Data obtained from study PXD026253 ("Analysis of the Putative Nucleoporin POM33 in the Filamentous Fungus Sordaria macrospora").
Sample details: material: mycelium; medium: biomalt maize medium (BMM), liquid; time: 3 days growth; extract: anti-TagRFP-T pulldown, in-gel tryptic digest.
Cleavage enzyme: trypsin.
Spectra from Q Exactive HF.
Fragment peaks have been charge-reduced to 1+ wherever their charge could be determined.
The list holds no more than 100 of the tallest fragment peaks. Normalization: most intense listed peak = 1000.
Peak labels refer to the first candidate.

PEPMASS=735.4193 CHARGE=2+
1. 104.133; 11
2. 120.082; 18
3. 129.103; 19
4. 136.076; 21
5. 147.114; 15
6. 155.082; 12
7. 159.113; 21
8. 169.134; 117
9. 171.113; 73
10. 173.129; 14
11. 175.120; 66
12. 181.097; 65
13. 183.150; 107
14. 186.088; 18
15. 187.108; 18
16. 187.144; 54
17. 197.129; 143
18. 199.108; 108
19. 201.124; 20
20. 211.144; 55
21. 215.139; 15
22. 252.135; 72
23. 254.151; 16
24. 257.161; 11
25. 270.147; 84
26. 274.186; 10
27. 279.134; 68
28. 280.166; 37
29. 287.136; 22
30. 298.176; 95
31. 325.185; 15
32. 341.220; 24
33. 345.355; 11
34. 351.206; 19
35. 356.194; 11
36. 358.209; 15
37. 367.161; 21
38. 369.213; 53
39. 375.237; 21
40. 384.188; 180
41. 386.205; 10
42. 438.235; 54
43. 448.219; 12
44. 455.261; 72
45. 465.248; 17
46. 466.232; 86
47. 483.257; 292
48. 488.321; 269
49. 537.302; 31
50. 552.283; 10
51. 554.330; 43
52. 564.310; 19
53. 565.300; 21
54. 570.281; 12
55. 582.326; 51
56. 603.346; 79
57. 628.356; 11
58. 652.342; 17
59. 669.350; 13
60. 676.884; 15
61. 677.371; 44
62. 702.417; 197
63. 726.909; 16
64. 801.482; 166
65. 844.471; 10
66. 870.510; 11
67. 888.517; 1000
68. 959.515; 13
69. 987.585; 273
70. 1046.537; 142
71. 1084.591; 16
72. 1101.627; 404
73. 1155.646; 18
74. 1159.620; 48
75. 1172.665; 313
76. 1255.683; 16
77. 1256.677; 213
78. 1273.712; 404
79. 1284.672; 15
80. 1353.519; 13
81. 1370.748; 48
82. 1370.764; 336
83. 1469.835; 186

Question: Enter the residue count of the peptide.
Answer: Residue count: 14.

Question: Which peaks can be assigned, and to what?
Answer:
159.113  int. VS-CO
169.134  a2
171.113  int. PT-CO
173.129  int. TV-CO
175.120  y1
181.097  int. PT-H2O
186.088  int. AN
187.108  int. VS
187.144  int. LT-CO
197.129  b2
199.108  int. PT
201.124  int. TV
215.139  int. LT
252.135  int. PTA-H2O
257.161  y2-NH3
270.147  int. PTA
274.186  y2
280.166  b3-H2O
287.136  int. TAN
298.176  b3
341.220  a4
351.206  b4-H2O
358.209  y3-NH3
369.213  b4
375.237  y3
384.188  int. PTAN
386.205  int. TANV
455.261  a5
465.248  b5-H2O
466.232  b5-NH3
483.257  b5
488.321  y4
554.330  a6
564.310  b6-H2O
565.300  b6-NH3
582.326  b6
603.346  y5
628.356  y12-H2O++
669.350  b7
676.884  y13-H2O++
677.371  y13-NH3++
702.417  y6
726.909  precursor-NH3++
801.482  y7
870.510  y8-H2O
888.517  y8
987.585  y9
1084.591  y10-NH3
1101.627  y10
1155.646  y11-NH3
1172.665  y11
1256.677  y12-NH3
1273.712  y12
1370.764  y13
1469.835  precursor

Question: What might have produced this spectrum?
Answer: VPTANVSVVDLTVR
Conf.: 0.99